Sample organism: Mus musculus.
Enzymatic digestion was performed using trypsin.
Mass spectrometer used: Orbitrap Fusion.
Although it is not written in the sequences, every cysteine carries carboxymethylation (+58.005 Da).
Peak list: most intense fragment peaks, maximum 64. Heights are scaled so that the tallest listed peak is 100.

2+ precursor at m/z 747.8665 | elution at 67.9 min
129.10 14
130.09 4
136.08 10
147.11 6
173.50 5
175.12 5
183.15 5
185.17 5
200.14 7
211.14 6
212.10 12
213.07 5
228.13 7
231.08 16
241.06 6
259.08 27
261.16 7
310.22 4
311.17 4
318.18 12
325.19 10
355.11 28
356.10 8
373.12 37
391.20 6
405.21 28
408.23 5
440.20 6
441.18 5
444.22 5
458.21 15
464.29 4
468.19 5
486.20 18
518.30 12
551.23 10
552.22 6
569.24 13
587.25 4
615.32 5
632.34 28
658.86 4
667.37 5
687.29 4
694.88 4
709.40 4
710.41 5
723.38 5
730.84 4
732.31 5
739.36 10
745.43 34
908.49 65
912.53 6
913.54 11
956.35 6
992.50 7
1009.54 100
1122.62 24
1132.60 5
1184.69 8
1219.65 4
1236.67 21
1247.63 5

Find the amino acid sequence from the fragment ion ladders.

Precursor (2+) at m/z 747.8665: neutral mass 1493.718 Da.

y ions: C-terminus first, starting mass water plus a proton (19.018):
y1 147.11: +128.09 = K
y2 261.16: +114.05 = N
y3 318.18: +57.02 = G
y4 405.21: +87.03 = S
y5 518.30: +113.09 = L/I
y6 632.34: +114.04 = N
y7 745.43: +113.09 = L/I
y8 908.49: +163.06 = Y
y9 1009.54: +101.05 = T
y10 1122.62: +113.08 = L/I
y11 1236.67: +114.05 = N
From the end of the y ladder to the whole peptide (MH+): 258.06 = a gap consistent with C(+58.01) + P

From a start of one proton (1.007), the b ions read from the N-terminal end:
b2 259.08: +258.07 = a gap consistent with C(+58.01) + P, or E + E
b3 373.12: +114.04 = N
b4 486.20: +113.08 = L/I
b5 587.25: +101.05 = T

So far the sequence reads <258.07>NLTYLNLSGNK, with masses in place of the unread parts. Each L may be isoleucine.

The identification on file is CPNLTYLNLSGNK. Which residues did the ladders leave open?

C[Carboxymethyl]P accounts for the 258.07 gap (calc. 258.067).
Total: 1493.718 Da calculated, 1493.718 Da from the precursor.

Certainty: 99%
Fragment matches: y9 at 1009.54, y8 at 908.49, b3 at 373.12, y7 at 745.43, b3-H2O at 355.11, y6 at 632.34, y4 at 405.21, b2 at 259.08, y10 at 1122.62, y11 at 1236.67, b4 at 486.20, a2 at 231.08, a4 at 458.21, y1-H2O at 129.10, b5-H2O at 569.24, y5 at 518.30, y3 at 318.18, int PN at 212.10, immonium Y at 136.08, int PNL at 325.19, prec-NH3++ at 739.36, b3-NH3 at 356.10, int NL-CO at 200.14, int NL at 228.13, y2 at 261.16, y9-NH3 at 992.50, int YLN at 391.20, y1 at 147.11, b2-H2O at 241.06, b4-H2O at 468.19, y12++ at 667.37, b6-H2O at 732.31, y1-NH3 at 130.09, b5 at 587.25